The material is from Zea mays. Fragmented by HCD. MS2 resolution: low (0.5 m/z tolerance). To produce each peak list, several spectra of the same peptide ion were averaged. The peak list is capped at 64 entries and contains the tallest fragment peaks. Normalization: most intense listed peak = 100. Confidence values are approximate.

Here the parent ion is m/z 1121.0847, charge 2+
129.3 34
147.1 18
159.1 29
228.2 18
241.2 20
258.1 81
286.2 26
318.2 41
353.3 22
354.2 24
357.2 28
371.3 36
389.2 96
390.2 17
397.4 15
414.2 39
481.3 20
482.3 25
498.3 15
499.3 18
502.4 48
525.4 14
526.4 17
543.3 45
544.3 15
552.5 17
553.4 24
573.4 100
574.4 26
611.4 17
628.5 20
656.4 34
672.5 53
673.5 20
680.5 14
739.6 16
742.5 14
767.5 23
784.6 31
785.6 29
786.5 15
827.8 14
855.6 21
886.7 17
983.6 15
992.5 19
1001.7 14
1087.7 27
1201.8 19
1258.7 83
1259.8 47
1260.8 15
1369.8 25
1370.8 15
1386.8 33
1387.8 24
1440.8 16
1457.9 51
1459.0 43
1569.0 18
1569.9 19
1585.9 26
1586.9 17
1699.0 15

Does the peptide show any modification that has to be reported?
Modifications to report: none.

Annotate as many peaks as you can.
* 573.4 = y6
* 389.2 = y4
* 1258.7 = y13
* 258.1 = a2
* 672.5 = y7
* 1457.9 = y15
* 502.4 = y5
* 1259.8 = y13 iso1
* 543.3 = b4
* 1459.0 = y15 iso1
* 318.2 = y3
* 414.2 = b3
* 371.3 = y4-18
* 129.3 = y1-18
* 656.4 = b5
* 1386.8 = y14
* 784.6 = b6
* 785.6 = y8
* 1087.7 = y11
* 286.2 = b2
* 1585.9 = y16
* 574.4 = y6 iso1
* 1369.8 = y14-17
* 1387.8 = y14 iso1
* 767.5 = b6-17
* 855.6 = b7
* 628.5 = a5
* 673.5 = y7 iso1
* 1201.8 = y12
* 147.1 = y1
* 526.4 = b4-17
* 1586.9 = y16 iso1
* 886.7 = y9
* 390.2 = y4 iso1
* 1440.8 = y15-17
* 544.3 = b4 iso1
* 1370.8 = y14-17 iso1
* 983.6 = b8 or y10-17
* 397.4 = b3-17
* 1699.0 = y17
* 786.5 = y8 iso1
* 525.4 = b4-18

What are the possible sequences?
1. WVQELQAQGNSNTIVALAGNK, probability 99%